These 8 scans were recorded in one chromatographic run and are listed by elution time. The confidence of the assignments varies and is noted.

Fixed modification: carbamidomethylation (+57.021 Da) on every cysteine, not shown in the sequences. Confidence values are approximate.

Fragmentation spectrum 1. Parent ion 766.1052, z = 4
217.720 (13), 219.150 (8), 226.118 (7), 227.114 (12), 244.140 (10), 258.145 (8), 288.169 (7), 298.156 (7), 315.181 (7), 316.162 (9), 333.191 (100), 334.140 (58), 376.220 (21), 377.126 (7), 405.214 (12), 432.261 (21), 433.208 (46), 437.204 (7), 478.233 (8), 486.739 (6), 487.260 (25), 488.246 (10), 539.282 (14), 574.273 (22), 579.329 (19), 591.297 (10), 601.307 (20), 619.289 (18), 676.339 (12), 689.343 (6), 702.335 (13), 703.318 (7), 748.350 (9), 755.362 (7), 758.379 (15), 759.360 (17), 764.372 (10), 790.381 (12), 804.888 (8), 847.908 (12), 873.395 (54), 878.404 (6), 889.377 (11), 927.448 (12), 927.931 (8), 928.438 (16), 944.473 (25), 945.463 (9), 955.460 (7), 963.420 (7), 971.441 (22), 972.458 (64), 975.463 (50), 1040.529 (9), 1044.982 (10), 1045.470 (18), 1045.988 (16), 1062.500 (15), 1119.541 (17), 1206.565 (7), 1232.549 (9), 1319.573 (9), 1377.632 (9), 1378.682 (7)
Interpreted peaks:
- 376.220: y3
- 539.282: y4
- 676.339: y5
- 226.118: y5^3
- 790.381: y6
- 927.448: y7
- 1040.529: y8
- 689.343: y11^2
- 847.908: y14^2
- 927.931: y15^2
- 971.441: y16^2
- 1044.982: y17^2
- 244.140: b2
- 574.273: b4
- 703.318: b5
- 258.145: y2-NH3
- 227.114: b2-NH3
- 928.438: y15^2 iso1
Proposed sequence: SRW(+15.99)QEGNVFSCSVMHEALHNHYTQK
P(correct): 40%
Lower-ranked matches: something unlisted (60%)

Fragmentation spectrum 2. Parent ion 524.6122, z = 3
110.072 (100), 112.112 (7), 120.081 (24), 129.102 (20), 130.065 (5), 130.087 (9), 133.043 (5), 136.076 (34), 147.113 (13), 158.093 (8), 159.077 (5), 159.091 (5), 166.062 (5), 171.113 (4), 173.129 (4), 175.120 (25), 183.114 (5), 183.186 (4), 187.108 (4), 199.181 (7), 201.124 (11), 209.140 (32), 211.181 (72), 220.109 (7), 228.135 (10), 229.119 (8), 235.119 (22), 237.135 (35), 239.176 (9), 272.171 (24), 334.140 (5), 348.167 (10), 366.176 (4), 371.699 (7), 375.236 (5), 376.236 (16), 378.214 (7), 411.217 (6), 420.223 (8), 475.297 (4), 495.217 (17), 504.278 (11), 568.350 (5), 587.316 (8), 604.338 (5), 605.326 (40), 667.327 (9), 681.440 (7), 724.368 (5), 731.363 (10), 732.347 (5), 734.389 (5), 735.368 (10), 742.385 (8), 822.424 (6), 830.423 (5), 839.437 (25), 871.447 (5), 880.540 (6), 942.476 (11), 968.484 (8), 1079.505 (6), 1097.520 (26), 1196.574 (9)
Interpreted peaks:
- 175.120: y1
- 375.236: y3
- 504.278: y4
- 605.326: y5
- 742.385: y6
- 371.699: y6^2
- 839.437: y7
- 420.223: y7^2
- 968.484: y8
- 1097.520: y9
- 667.327: y11^2
- 239.176: b2
- 376.236: b3
- 475.297: b4
- 604.338: b5
- 158.093: y1-NH3
- 587.316: y5-H2O
- 724.368: y6-H2O
- 822.424: y7-NH3
- 411.217: y7-H2O^2
- 1079.505: y9-H2O
- 112.112: a1
- 211.181: a2
- 173.129: internal-TV-CO
- 183.114: internal-TV-H2O
- 201.124: internal-TV
- 209.140: internal-VH-CO
- 229.119: internal-VE
- 235.119: internal-PH
- 237.135: internal-VH
- 348.167: internal-HVE-H2O
- 366.176: internal-HVE
- 495.217: internal-HVEE
- 110.072: H immonium
Proposed sequence: (+26.02)-LVHVEEPHTETVR
P(correct): 90%

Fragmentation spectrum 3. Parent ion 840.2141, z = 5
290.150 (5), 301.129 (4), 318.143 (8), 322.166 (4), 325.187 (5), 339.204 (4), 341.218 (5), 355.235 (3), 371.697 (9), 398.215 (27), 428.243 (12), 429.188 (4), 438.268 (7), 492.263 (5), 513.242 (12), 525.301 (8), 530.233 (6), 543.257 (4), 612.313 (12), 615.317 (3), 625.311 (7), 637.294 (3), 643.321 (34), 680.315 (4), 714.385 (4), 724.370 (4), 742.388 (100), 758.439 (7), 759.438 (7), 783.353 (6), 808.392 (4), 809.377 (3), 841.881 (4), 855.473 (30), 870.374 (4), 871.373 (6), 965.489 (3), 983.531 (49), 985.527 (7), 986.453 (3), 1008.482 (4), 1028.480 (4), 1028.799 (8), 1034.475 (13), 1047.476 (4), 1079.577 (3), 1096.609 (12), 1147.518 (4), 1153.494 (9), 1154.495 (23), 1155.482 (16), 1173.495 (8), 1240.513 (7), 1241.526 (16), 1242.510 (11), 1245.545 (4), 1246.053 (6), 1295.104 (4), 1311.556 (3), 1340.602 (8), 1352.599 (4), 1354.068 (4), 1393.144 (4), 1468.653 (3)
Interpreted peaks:
- 398.215: y3
- 513.242: y4
- 612.313: y5
- 1173.495: y10
- 1047.476: y18^2
- 1147.518: y20^2
- 1034.475: y27^3
- 301.129: b2
- 429.188: b3
- 530.233: b4
- 643.321: b5
- 322.166: b5^2
- 742.388: b6
- 371.697: b6^2
- 855.473: b7
- 428.243: b7^2
- 983.531: b8
- 492.263: b8^2
- 1096.609: b9
- 1155.482: y10-H2O
- 625.311: b5-H2O
- 724.370: b6-H2O
- 1079.577: b9-NH3
- 318.143: internal-PGY
- 339.204: internal-QLP
- 341.218: internal-VIQ
- 355.235: internal-IQL
- 543.257: internal-PGYPQ
- 680.315: internal-PGYPQH
Proposed sequence: HYQTLVIQLPGYPQHQTVTTTEITHHGTCQDVN(+0.98)HNK
P(correct): 80%
Lower-ranked matches: HYQTLVIQLPGYPQHQTVTTTEITHHGTCQDVNHN(+0.98)K (5%)

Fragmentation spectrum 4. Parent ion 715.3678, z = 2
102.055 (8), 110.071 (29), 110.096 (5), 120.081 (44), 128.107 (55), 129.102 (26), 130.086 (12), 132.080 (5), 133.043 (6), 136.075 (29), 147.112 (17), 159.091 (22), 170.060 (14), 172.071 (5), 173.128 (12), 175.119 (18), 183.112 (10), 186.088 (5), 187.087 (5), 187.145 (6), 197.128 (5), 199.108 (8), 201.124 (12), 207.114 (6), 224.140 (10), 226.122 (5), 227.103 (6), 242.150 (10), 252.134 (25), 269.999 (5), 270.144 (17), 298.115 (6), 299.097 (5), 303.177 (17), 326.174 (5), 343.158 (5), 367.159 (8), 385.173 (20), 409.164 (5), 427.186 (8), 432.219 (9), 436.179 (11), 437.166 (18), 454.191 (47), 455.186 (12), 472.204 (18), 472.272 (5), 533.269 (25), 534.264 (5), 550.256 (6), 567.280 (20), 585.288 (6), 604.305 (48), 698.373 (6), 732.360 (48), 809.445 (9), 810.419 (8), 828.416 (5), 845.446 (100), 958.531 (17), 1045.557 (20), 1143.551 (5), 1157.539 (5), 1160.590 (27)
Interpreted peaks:
- 175.119: y1
- 303.177: y2
- 432.219: y3
- 533.269: y4
- 604.305: y5
- 732.360: y6
- 845.446: y7
- 958.531: y8
- 1045.557: y9
- 1160.590: y10
- 270.144: b2
- 385.173: b3
- 472.204: b4
- 585.288: b5
- 698.373: b6
- 828.416: y7-NH3
- 252.134: b2-H2O
- 367.159: b3-H2O
- 454.191: b4-H2O
- 567.280: b5-H2O
- 128.107: a1
- 242.150: a2
- 173.128: internal-SI-CO
- 183.112: internal-SI-H2O
- 201.124: internal-SI
- 102.055: E immonium
Proposed sequence: (+42.01)-LNDSILQATEQR
P(correct): 90%

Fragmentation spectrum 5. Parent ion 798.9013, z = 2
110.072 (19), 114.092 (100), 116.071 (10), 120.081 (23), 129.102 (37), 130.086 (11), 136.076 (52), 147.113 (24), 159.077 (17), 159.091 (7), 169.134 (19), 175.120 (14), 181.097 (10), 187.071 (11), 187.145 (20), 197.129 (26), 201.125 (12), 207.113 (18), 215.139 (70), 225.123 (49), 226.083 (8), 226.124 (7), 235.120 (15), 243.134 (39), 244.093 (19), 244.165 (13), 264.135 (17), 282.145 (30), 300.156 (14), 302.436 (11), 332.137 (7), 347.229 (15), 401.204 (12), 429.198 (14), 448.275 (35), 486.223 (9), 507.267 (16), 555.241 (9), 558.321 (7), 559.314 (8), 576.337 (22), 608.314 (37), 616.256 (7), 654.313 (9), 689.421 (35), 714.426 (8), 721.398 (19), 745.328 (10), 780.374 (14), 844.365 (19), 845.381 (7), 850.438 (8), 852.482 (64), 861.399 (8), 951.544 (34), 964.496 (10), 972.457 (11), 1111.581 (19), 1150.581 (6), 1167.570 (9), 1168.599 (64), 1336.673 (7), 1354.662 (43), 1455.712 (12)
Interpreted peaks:
- 147.113: y1
- 347.229: y3
- 448.275: y4
- 576.337: y5
- 689.421: y6
- 852.482: y7
- 951.544: y8
- 1111.581: y9
- 1168.599: y10
- 1354.662: y12
- 1455.712: y13
- 243.134: b2
- 300.156: b3
- 429.198: b4
- 486.223: b5
- 129.102: y1-H2O
- 130.086: y1-NH3
- 558.321: y5-H2O
- 559.314: y5-NH3
- 1150.581: y10-H2O
- 225.123: b2-H2O
- 282.145: b3-H2O
- 114.092: a1
- 215.139: a2
- 401.204: a4
- 159.077: internal-TG
- 187.071: internal-GE
- 201.125: internal-SL
- 226.083: internal-GEG-H2O
- 244.093: internal-GEG
- 136.076: Y immonium
Proposed sequence: (+42.01)-VTGEGCVYLQTSLK
P(correct): 85%
Lower-ranked matches: something unlisted (15%)

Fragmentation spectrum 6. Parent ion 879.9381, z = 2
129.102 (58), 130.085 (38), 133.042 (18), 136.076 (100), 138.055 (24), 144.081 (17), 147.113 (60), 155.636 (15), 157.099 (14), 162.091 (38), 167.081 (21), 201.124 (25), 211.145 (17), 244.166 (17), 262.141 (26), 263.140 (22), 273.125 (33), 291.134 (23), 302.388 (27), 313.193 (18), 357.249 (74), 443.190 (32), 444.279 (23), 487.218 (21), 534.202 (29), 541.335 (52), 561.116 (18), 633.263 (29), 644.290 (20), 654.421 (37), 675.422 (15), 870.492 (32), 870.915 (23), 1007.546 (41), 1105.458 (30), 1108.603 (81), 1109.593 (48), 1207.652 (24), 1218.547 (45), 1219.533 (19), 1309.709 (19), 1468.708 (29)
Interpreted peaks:
- 147.113: y1
- 357.249: y3
- 444.279: y4
- 541.335: y5
- 654.421: y6
- 870.492: y8
- 1007.546: y9
- 1108.603: y10
- 1207.652: y11
- 291.134: b2
- 1105.458: b9
- 1218.547: b10
- 129.102: y1-H2O
- 130.085: y1-NH3
- 273.125: b2-H2O
- 534.202: b4-H2O
- 633.263: b5-H2O
- 162.091: a1
- 263.140: a2
- 201.124: internal-TV
- 211.145: internal-LP
- 133.042: C(cam) immonium
Proposed sequence: (+42.01)-FTCTVTHTDLPSPLK
P(correct): 80%
Lower-ranked matches: something unlisted (20%)

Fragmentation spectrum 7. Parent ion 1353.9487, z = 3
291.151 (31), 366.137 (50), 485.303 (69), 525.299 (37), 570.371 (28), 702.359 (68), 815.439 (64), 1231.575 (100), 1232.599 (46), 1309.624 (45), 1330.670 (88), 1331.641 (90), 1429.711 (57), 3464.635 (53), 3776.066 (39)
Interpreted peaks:
- 485.303: y5
- 702.359: y7
- 815.439: y8
- 1231.575: y11
- 1330.670: y12
- 1429.711: y13
- 1309.624: b12
Proposed sequence: VEIWHGGSWGTVCDDSWDLDDAQVVCQQLGCGPALK selected as M+1
P(correct): 60%
Lower-ranked matches: something unlisted (40%)

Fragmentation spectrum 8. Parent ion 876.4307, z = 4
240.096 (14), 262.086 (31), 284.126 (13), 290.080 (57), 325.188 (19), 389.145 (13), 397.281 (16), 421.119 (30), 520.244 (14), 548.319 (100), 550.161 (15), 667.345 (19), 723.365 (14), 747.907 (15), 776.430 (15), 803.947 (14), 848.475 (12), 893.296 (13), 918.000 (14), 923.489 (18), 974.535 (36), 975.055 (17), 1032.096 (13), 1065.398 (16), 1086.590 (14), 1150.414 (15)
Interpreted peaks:
- 803.947: y13^2
- 918.000: y15^2
- 974.535: y16^2
- 290.080: b2
- 421.119: b3
- 550.161: b4
- 893.296: b7
- 1150.414: b9
- 1086.590: y18-NH3^2
- 262.086: a2
- 389.145: internal-MEQ
Proposed sequence: CEMEQQSQEYQILLDVKTRLEQEIATYR selected as M+1
P(correct): 90%

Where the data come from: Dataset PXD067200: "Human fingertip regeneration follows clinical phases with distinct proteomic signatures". The sample is from Homo sapiens. The sample: material: wound fluid; clinical group: fingertip amputation wound; treatment: silicone finger cap. Proteolysis was carried out with trypsin. Data were collected on Q Exactive HF.